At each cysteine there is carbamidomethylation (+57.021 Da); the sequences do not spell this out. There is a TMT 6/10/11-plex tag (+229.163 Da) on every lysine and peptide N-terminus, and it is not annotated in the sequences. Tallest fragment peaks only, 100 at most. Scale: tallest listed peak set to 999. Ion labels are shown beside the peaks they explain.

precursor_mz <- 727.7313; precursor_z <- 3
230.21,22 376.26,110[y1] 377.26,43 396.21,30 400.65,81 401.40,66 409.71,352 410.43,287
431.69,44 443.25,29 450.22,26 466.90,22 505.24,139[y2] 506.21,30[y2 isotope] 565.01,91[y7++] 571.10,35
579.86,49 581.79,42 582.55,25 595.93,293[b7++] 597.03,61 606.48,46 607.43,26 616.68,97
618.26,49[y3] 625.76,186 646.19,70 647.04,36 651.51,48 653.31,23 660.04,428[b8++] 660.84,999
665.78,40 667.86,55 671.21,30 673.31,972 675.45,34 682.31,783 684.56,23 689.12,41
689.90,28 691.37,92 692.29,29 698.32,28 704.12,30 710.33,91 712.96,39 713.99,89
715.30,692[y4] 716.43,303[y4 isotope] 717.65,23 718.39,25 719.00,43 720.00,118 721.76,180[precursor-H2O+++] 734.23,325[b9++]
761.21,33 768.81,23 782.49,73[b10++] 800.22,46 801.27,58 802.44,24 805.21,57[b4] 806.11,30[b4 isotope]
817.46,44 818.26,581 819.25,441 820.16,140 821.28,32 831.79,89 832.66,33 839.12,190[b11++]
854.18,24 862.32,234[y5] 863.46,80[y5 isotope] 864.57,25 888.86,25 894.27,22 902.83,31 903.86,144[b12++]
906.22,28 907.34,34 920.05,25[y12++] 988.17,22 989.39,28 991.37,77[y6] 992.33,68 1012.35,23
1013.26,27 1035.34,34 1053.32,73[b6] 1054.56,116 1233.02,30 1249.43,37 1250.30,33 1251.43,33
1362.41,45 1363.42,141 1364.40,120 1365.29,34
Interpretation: LFWETFHEFPLEK, confident, 99%
Elemental formula: C102[13C]8H155N19[15N]2O25; Intensity explained: 32%; Bond coverage: 9 of 12; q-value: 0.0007; Order taken from the database: F2-E4, T5-F6

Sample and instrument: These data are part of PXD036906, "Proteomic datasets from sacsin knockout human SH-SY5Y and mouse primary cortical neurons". The sample derives from Mus musculus. For digestion, trypsin was used. Precursor fragmentation: CID. Fragment masses are of low resolution, good to about 0.5 m/z.